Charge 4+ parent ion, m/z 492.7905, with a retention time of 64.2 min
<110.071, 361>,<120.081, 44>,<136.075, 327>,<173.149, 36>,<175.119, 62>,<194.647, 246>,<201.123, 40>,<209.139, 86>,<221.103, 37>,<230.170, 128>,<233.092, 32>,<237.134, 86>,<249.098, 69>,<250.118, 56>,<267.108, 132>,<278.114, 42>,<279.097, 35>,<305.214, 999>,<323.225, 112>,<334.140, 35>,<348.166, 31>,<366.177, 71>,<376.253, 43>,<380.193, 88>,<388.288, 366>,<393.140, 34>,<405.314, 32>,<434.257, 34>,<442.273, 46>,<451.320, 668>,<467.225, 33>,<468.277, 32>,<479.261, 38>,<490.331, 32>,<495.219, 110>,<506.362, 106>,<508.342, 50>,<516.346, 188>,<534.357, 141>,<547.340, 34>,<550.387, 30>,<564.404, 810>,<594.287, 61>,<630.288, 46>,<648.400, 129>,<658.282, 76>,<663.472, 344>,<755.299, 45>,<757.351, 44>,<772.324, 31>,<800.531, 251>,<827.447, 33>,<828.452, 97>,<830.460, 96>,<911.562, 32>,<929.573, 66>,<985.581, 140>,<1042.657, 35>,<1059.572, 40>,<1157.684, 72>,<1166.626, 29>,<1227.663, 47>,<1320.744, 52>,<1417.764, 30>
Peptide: K[TMTpro]TNYDIEHVIK[TMTpro] (0.80); alternatively [TMTpro]-KTNYDIEHVIK[TMTpro] (0.20)
Neutral mass: 1967.133 Da
Fragment ions (top candidate): [(110.071, "imm. H"), (136.075, "imm. Y"), (209.139, "internal-HV-CO"), (237.134, "internal-HV"), (249.098, "internal-EH-H2O"), (250.118, "internal-NY-CO"), (267.108, "internal-EH"), (278.114, "internal-NY"), (279.097, "internal-YD"), (305.214, "tag ion"), (348.166, "internal-EHV-H2O"), (366.177, "internal-EHV"), (380.193, "internal-IEH"), (393.140, "internal-NYD"), (405.314, "a1"), (451.320, "y1"), (479.261, "internal-IEHV"), (495.219, "internal-DIEH"), (506.362, "a2"), (516.346, "b2-H2O"), (534.357, "b2"), (564.404, "y2"), (648.400, "b3"), (663.472, "y3"), (800.531, "y4"), (911.562, "y5-H2O"), (929.573, "y5"), (1042.657, "y6"), (1157.684, "y7"), (1320.744, "y8"), (1417.764, "y9-NH3")]

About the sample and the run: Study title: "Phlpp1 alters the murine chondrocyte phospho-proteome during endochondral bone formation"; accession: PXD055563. The sample analysed here came from Mus musculus. Recorded for this sample: material: chondrocytes; extract: total protein (unenriched); fraction: 02. The proteins underwent trypsin digestion. Mass spectrometer: Orbitrap Fusion Lumos.